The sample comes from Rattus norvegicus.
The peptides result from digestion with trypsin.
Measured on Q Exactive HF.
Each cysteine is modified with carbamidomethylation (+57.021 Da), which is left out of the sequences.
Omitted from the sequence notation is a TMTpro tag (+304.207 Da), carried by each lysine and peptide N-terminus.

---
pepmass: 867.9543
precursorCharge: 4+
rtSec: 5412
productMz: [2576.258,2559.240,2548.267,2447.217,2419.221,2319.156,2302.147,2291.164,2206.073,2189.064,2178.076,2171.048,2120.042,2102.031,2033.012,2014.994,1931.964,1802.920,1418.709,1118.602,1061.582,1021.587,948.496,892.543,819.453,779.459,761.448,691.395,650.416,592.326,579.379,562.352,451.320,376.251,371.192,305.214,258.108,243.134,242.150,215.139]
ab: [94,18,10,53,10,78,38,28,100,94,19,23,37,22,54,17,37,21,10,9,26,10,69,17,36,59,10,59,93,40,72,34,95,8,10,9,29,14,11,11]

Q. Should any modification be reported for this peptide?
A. No modification to report.

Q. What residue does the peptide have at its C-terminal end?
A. Lysine [K].

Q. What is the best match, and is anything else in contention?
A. ASEVQELQNDLDRETSSLQELEAQK (99%)

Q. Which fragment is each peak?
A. y(1) 451.32; y(2) 579.38; y(3) 650.42; y(4) 779.46; y(5) 892.54; y(6) 1021.59; b(1) 376.25; b(3) 592.33; b(4) 691.40; b(5) 819.45; b(6) 948.50; b(7) 1061.58; b(10) 1418.71; b(13) 1802.92; b(14) 1931.96; b(15) 2033.01; b(16) 2120.04; y(2)-NH3 562.35; y(4)-H2O 761.45; b(15)-H2O 2014.99; b(16)-H2O 2102.03; b(17)-H2O 2189.06; b(18)-H2O 2302.15; b(20)-H2O 2559.24; EL-CO internal 215.14; LQ internal 242.15; EL internal 243.13; QE internal 258.11; QEL internal 371.19; tag ion 305.21

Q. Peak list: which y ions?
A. y1, y2, y3, y4, y5 and y6.

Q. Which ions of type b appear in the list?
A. b1, b3, b4, b5, b6, b7, b10, b13, b14, b15 and b16.

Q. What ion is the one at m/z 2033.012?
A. The identity of the m/z 2033.012 peak is b(15): the first 15 residues (ASEVQELQNDLDRET), charge 1+.